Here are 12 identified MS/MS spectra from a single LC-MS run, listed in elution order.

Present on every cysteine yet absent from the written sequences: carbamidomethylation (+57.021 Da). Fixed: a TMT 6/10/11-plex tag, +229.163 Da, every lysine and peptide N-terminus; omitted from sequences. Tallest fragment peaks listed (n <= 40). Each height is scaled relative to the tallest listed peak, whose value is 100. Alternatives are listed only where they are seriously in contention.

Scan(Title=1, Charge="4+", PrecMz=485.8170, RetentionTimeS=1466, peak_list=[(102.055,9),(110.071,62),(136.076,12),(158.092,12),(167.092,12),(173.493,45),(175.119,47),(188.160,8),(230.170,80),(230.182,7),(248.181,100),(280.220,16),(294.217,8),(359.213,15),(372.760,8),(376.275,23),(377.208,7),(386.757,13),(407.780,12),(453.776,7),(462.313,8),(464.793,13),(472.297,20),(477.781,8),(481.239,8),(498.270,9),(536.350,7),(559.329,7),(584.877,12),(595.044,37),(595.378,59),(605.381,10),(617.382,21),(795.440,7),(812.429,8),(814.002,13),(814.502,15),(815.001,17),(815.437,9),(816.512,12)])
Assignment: KAGGPPKGPSK (0.90)
Chemical formula: C77[13C]16H158N18[15N]4O21 | Monoisotopic mass: 1939.2390 Da | Cleavages seen: 5 of 10 | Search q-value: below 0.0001
Explained peaks: 230.170 (whole tag), 294.217 (b_1++), 376.275 (y_1), 386.757 (b_4++), 536.350 (y_6++), 584.877 (y_7++), 617.382 (y_4)

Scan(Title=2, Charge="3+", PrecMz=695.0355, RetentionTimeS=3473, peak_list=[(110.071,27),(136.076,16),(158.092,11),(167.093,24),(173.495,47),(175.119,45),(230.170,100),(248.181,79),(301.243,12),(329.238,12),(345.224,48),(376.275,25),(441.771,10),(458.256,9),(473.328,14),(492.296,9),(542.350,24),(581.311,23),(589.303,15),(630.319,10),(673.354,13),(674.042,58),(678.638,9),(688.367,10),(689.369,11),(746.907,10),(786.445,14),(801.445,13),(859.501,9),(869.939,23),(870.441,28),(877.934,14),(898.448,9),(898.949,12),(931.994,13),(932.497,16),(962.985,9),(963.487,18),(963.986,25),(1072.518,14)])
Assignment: VGGVPSREPNAAQMDGLR (0.90)
Chemical formula: C84[13C]4H148N27[15N]O28S | Monoisotopic mass: 2082.0843 Da | Cleavages seen: 8 of 17 | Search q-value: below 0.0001
Explained peaks: 158.092 (y_1-NH3), 175.119 (y_1), 230.170 (whole tag), 301.243 (a_1), 329.238 (b_1), 345.224 (y_3), 441.771 (b_7++), 542.350 (b_4), 746.907 (b_13++), 869.939 (b_15++), 870.441 (b_15++ 13C), 877.934 (y_17++), 898.448 (b_16++), 898.949 (b_16++ 13C), 1072.518 (y_10)

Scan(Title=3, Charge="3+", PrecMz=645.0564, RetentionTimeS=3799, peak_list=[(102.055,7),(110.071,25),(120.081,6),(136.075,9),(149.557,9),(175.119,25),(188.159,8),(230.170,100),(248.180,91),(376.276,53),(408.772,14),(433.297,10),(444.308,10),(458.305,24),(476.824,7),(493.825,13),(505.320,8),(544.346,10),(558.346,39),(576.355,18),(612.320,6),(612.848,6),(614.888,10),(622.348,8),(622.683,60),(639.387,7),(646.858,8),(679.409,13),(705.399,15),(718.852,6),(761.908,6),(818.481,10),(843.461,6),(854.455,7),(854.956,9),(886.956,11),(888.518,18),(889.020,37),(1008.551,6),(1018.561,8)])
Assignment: QKTVAELEAEK (0.99)
Chemical formula: C77[13C]12H152N17[15N]3O26 | Monoisotopic mass: 1932.1500 Da | Cleavages seen: 8 of 10 | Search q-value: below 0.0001
Explained peaks: 102.055 (immonium E), 230.170 (whole tag), 376.276 (y_1), 408.772 (b_3++), 458.305 (b_4++), 493.825 (b_5++), 505.320 (y_2), 558.346 (b_6++), 576.355 (y_3), 614.888 (b_7++), 639.387 (precursor-NH3+++), 679.409 (b_8++), 705.399 (y_4), 818.481 (y_5), 1018.561 (y_7)

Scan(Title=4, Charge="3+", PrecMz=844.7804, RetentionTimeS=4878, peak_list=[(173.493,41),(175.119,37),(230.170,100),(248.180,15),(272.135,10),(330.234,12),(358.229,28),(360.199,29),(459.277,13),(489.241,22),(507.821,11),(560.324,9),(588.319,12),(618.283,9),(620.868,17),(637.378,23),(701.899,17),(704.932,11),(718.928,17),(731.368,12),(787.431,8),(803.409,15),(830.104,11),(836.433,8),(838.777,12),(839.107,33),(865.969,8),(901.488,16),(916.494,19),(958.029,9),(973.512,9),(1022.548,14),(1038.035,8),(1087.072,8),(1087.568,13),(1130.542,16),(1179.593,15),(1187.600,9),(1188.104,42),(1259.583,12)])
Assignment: QTENTLKEGNDILEEANR (0.99)
Chemical formula: C100[13C]8H180N28[15N]2O39 | Monoisotopic mass: 2531.3233 Da | Cleavages seen: 13 of 17 | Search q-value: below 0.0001
Explained peaks: 175.119 (y_1), 230.170 (whole tag), 272.135 (y_2-NH3), 330.234 (a_1), 358.229 (b_1), 360.199 (y_3), 459.277 (b_2), 489.241 (y_4), 560.324 (a_3), 588.319 (b_3), 618.283 (y_5), 637.378 (b_7++), 701.899 (b_8++), 731.368 (y_6), 787.431 (b_10++), 803.409 (b_5), 836.433 (b_11-NH3++), 838.777 (precursor-H2O+++), 839.107 (precursor-NH3+++), 901.488 (b_12++), 916.494 (b_6), 958.029 (b_13++), 1022.548 (b_14++), 1087.072 (b_15++), 1087.568 (b_15++ 13C), 1130.542 (y_10), 1259.583 (y_11)

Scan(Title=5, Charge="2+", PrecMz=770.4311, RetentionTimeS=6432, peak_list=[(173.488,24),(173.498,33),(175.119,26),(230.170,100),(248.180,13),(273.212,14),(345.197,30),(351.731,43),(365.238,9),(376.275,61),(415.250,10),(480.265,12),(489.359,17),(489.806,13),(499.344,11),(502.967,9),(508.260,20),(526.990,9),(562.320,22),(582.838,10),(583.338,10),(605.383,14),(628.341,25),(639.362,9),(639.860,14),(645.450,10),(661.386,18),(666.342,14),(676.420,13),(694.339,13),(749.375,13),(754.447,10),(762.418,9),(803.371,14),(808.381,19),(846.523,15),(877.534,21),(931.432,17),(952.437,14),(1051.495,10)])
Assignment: DYWNSGVIK (0.99)
Chemical formula: C66[13C]8H112N14[15N]2O19 | Monoisotopic mass: 1538.8499 Da | Cleavages seen: 8 of 8 | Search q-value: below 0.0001
Explained peaks: 230.170 (whole tag), 345.197 (b_1), 376.275 (y_1), 415.250 (y_6-NH3++), 480.265 (a_2), 489.359 (y_2), 508.260 (b_2), 645.450 (y_4), 666.342 (a_3), 694.339 (b_3), 808.381 (b_4), 846.523 (y_6), 952.437 (b_6), 1051.495 (b_7)

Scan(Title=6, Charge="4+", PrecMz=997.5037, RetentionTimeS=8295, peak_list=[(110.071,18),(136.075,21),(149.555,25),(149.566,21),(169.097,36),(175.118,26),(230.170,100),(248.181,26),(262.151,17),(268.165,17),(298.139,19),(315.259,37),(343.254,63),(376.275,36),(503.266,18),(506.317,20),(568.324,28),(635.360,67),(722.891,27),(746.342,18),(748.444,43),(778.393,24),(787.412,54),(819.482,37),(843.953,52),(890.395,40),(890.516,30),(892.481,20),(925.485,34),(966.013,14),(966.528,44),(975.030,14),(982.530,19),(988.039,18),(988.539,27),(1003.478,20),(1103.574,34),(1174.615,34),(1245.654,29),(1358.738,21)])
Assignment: GPTRPTAPGAPPDEIYLSDSPAEPAPAVLGSPSQGDSR (0.90)
Chemical formula: C170[13C]4H273N46[15N]O60 | Monoisotopic mass: 3985.9860 Da | Cleavages seen: 10 of 37 | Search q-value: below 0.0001
Explained peaks: 136.075 (immonium Y), 175.118 (y_1), 230.170 (whole tag), 262.151 (y_2), 268.165 (internal PAV), 298.139 (internal PAE), 568.324 (b_10++), 722.891 (b_13++), 746.342 (y_7), 787.412 (b_14++), 843.953 (b_15++), 890.395 (y_9), 925.485 (b_16++), 1003.478 (y_10)

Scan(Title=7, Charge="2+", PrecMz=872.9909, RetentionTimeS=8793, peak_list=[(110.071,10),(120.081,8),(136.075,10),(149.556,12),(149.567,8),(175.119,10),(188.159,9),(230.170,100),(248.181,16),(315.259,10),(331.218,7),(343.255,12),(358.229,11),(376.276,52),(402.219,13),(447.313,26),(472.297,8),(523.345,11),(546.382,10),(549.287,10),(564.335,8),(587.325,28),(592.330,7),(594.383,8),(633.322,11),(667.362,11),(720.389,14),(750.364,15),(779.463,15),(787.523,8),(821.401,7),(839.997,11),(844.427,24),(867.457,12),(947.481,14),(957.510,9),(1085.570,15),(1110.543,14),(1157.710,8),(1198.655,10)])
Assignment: TNFQFVGQAFK (0.99)
Chemical formula: C77[13C]8H127N17[15N]2O20 | Monoisotopic mass: 1743.9714 Da | Cleavages seen: 8 of 10 | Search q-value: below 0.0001
Explained peaks: 120.081 (immonium F), 230.170 (whole tag), 331.218 (b_1), 376.276 (y_1), 523.345 (y_2), 564.335 (a_3), 592.330 (b_3), 594.383 (y_3), 720.389 (b_4), 779.463 (y_5), 867.457 (b_5)
Looks chimeric with: LEDAGEIQLVAK, charge 2, m/z 872.52; its peaks: 447.313 (y_2), 472.297 (b_2), 546.382 (y_3), 587.325 (b_3), 787.523 (y_5), 844.427 (b_6), 957.510 (b_7), 1085.570 (b_8), 1157.710 (y_9), 1198.655 (b_9)

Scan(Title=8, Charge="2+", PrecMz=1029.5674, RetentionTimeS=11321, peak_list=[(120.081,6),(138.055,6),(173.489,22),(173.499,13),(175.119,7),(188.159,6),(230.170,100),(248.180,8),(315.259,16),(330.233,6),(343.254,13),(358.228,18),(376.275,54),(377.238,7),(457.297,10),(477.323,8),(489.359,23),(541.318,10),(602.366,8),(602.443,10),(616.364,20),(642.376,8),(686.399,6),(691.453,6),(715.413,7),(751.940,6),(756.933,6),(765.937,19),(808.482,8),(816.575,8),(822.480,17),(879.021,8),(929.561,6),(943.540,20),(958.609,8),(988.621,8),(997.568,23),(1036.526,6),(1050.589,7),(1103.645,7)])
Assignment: IM[Oxidation]DANYFGPITLTK (0.90)
Chemical formula: C89[13C]8H154N18[15N]2O26S | Monoisotopic mass: 2057.1273 Da | Cleavages seen: 5 of 13 | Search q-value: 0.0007
Explained peaks: 120.081 (immonium F), 230.170 (whole tag), 315.259 (a_1), 343.254 (b_1), 376.275 (y_1), 477.323 (y_2), 541.318 (b_3-CH4SO), 691.453 (y_4), 958.609 (y_7), 997.568 (precursor-CH4SO++), 1036.526 (b_7-CH4SO)

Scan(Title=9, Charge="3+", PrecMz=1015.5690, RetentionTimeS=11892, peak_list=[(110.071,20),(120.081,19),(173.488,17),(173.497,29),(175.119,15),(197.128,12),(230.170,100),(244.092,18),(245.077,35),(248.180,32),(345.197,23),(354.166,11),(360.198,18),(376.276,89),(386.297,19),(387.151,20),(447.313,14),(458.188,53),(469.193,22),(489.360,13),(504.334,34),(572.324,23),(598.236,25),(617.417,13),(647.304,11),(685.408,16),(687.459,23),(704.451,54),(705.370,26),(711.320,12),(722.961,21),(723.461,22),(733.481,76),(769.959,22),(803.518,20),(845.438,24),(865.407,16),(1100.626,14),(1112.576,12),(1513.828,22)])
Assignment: DLNLCPTELEADLGKTEPLTK (0.90)
Chemical formula: C125[13C]12H229N28[15N]3O43S | Monoisotopic mass: 3043.6720 Da | Cleavages seen: 7 of 20 | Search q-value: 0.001
Explained peaks: 230.170 (whole tag), 345.197 (b_1), 376.276 (y_1), 572.324 (b_3), 685.408 (b_4), 687.459 (y_4), 722.961 (y_9++), 723.461 (y_9++ 13C), 845.438 (b_5), 1100.626 (y_16++)

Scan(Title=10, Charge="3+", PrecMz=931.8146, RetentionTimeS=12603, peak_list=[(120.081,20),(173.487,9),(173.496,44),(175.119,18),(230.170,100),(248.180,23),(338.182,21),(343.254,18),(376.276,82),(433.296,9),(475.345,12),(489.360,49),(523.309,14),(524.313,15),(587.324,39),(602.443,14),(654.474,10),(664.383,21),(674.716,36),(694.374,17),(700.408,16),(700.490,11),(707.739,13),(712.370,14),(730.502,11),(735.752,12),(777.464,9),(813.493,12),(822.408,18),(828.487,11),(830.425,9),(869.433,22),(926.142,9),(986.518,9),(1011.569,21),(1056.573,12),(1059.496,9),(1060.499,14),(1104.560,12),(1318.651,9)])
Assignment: LEDLLQDAQDEKDQLNEYR (0.99)
Chemical formula: C114[13C]8H195N29[15N]2O43 | Monoisotopic mass: 2792.4234 Da | Cleavages seen: 9 of 18 | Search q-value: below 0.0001
Explained peaks: 175.119 (y_1), 230.170 (whole tag), 338.182 (y_2), 343.254 (b_1), 587.324 (b_3), 700.408 (b_4), 712.370 (y_9++), 813.493 (b_5), 822.408 (y_6), 869.433 (y_12++), 926.142 (precursor-NH3+++), 986.518 (b_13++), 1056.573 (b_7)

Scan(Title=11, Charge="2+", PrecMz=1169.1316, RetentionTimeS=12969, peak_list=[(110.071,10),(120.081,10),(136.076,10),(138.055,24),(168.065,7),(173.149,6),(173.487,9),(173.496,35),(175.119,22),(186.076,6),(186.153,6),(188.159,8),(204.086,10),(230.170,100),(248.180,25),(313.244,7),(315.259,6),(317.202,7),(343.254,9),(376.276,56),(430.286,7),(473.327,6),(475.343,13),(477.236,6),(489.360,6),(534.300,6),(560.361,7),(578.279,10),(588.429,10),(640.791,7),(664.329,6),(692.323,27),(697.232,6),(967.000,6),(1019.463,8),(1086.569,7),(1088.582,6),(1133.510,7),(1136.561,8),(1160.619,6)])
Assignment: SCTNPTENFVQELLVK (0.99)
Chemical formula: C97[13C]8H171N23[15N]2O32S | Monoisotopic mass: 2336.2452 Da | Cleavages seen: 9 of 15 | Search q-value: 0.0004
Explained peaks: 120.081 (immonium F), 230.170 (whole tag), 317.202 (b_1), 376.276 (y_1), 475.343 (y_2), 477.236 (b_2), 578.279 (b_3), 588.429 (y_3), 664.329 (a_4), 692.323 (b_4), 1019.463 (b_7), 1133.510 (b_8), 1160.619 (precursor-NH3++)

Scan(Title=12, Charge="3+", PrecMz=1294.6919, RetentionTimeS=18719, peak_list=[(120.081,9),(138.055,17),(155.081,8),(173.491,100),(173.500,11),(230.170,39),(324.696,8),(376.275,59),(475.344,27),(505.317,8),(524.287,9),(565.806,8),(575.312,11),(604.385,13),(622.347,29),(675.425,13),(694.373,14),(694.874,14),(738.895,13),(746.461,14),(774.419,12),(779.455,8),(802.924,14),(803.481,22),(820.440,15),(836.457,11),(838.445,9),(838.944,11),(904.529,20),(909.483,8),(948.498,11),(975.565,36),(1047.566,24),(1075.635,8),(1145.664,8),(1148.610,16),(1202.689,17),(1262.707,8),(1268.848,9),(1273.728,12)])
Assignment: YGIQEQVTISGAAGAAASVSASAAFAAGAVATGAAEVK (0.90)
Chemical formula: C164[13C]8H279N43[15N]2O56 | Monoisotopic mass: 3881.0576 Da | Cleavages seen: 15 of 37 | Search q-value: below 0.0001
Explained peaks: 120.081 (immonium F), 230.170 (whole tag), 376.275 (y_1), 475.344 (y_2), 604.385 (y_3), 675.425 (y_4), 746.461 (y_5), 803.481 (y_6), 820.440 (b_5), 904.529 (y_7), 948.498 (b_6), 975.565 (y_8), 1047.566 (b_7), 1145.664 (y_10), 1148.610 (b_8), 1202.689 (y_11), 1273.728 (y_12)

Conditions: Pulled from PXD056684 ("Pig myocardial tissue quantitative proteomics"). Sample: Sus scrofa domesticus. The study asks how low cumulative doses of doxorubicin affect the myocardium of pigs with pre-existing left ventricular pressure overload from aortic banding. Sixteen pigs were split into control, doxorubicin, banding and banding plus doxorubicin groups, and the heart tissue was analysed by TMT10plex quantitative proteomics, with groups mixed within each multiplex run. enzyme=trypsin. Run on Orbitrap Fusion, fragmented with HCD.